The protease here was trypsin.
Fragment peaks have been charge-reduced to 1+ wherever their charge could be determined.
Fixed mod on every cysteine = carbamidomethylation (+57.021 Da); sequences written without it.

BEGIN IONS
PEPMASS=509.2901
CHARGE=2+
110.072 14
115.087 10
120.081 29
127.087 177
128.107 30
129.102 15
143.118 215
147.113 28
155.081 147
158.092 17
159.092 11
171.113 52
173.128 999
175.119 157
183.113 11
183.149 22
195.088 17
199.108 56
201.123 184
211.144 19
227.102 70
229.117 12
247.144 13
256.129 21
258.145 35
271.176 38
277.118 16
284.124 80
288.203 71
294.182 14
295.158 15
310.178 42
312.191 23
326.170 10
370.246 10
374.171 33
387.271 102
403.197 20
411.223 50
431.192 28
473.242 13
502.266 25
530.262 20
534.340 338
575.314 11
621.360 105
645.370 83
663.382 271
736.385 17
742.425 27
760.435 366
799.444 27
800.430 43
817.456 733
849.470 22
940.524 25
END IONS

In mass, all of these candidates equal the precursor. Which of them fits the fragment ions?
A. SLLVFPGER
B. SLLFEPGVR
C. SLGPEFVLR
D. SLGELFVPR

Answer: C (SLGPEFVLR). Matched b and y ions stand at 3 for A, 3 for B, 9 for C and 5 for D.

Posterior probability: 99%
Annotated peaks:
120.081 → immonium F
127.087 → internal-GP-28
143.118 → internal-LG-28
155.081 → internal-GP
158.092 → y1-17
171.113 → internal-LG
173.128 → a2
175.119 → y1
183.113 → b2-18
199.108 → internal-PE-28
201.123 → b2
227.102 → internal-PE
247.144 → internal-FV
258.145 → b3
271.176 → y2-17
277.118 → internal-EF
284.124 → internal-GPE
288.203 → y2
370.246 → y3-17
374.171 → internal-PEF
387.271 → y3
431.192 → internal-GPEF
473.242 → internal-PEFV
534.340 → y4
645.370 → y5-18
663.382 → y5
742.425 → y6-18
760.435 → y6
799.444 → y7-18
800.430 → y7-17
817.456 → y7